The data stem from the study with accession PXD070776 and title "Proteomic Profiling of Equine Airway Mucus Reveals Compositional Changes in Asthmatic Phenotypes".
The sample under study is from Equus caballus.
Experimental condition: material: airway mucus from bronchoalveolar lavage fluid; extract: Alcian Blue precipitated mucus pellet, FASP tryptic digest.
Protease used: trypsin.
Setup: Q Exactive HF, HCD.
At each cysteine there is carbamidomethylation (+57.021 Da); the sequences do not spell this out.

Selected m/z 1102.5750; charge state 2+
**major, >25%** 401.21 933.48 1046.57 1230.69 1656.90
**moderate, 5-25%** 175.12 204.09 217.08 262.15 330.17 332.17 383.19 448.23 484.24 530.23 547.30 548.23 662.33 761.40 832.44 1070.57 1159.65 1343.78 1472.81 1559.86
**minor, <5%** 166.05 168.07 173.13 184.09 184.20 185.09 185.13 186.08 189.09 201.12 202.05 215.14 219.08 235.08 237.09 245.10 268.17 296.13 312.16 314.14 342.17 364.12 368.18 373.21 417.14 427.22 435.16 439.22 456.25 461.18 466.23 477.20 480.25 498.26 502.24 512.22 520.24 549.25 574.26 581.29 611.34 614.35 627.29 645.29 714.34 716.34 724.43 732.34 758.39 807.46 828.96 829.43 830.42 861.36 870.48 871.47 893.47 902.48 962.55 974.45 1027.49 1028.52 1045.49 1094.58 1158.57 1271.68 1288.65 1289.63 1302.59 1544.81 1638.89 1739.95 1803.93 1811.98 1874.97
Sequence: SELAM[Oxidation]PSELALLTAVDVWSR
How sure: secure, 99%
Matched intensity: 81% | Cleavages seen: 18 of 19 | From protein: Galectin-3-binding protein (LGALS3BP, A0A3Q2I8H8) | Residues: 311-330 | Organism: Equus caballus | Order taken from the database: S1-E2
Fragment assignments:
175.12 → y1
185.09 → int. PS
185.13 → int. LA
189.09 → a2
215.14 → int. LT
217.08 → b2
219.08 → int. AM[Oxidation]
245.10 → int. M[Oxidation]P
262.15 → y2
296.13 → int. PSE-H2O
312.16 → b3-H2O
314.14 → int. PSE
330.17 → b3
332.17 → int. LAM[Oxidation]
373.21 → a4
383.19 → b4-H2O
401.21 → b4
427.22 → int. PSEL
448.23 → y3
461.18 → int. M[Oxidation]PSE
484.24 → b5-CH4SO
498.26 → int. PSELA
530.23 → b5-H2O
547.30 → y4
581.29 → b6-CH4SO
611.34 → int. PSELAL
627.29 → b6-H2O
645.29 → b6
662.33 → y5
761.40 → y6
828.96 → y15²⁺
832.44 → y7
861.36 → b8
870.48 → y16-CH4SO²⁺
893.47 → y16-H2O²⁺
902.48 → y16²⁺
933.48 → y8
974.45 → b9
1027.49 → b10-H2O
1045.49 → b10
1046.57 → y9
1070.57 → precursor-CH4SO²⁺
1094.58 → b11-CH4SO
1158.57 → b11
1159.65 → y10
1230.69 → y11
1343.78 → y12
1472.81 → y13
1559.86 → y14
1638.89 → y15-H2O
1656.90 → y15
1739.95 → y16-CH4SO
1803.93 → y16
1874.97 → y17